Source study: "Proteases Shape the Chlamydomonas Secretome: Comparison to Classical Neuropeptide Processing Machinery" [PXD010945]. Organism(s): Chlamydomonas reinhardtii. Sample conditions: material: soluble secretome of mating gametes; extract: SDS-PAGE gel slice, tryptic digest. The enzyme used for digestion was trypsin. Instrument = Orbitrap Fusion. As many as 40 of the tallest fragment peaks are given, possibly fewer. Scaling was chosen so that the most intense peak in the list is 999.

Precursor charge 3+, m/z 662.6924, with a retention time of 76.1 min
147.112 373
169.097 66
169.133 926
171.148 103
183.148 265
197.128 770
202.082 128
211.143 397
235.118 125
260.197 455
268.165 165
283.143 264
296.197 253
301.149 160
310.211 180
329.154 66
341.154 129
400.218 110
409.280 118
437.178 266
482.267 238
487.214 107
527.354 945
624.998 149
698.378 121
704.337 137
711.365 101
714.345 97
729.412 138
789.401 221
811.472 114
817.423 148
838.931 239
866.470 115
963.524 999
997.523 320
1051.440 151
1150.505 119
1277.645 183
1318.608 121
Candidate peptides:
1) IPVVSNVDAQPHSDPAVIK [confident, 99%]
Modified residues: none
Molecular formula: C88H144N24O28
Theoretical neutral mass: 1985.0582 Da
Error: -1.4 ppm
Share of listed intensity explained: 79%
Bonds covered: 11 of 18
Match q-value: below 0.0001
Protein: Malonyl-CoA:ACP transacylase (MAT) domain-containing protein (CHLRE_14g621650v5, A0A2K3CY26)
Fragment ions: y9 (963.524), y5 (527.354), int PV-CO (169.133), int PV (197.128), y2 (260.197), b2 (211.143), y1 (147.112), int PHSD (437.178), a2 (183.148), int PVV (296.197), y16++ (838.931), y9++ (482.267), y15++ (789.401), y12 (1277.645), b3 (310.211), int PAV (268.165), int VSN (301.149), y18+++ (624.998), y7 (729.412), int SN (202.082), int PH (235.118), b4 (409.280), y8 (866.470), int VVSN (400.218), int PA (169.097)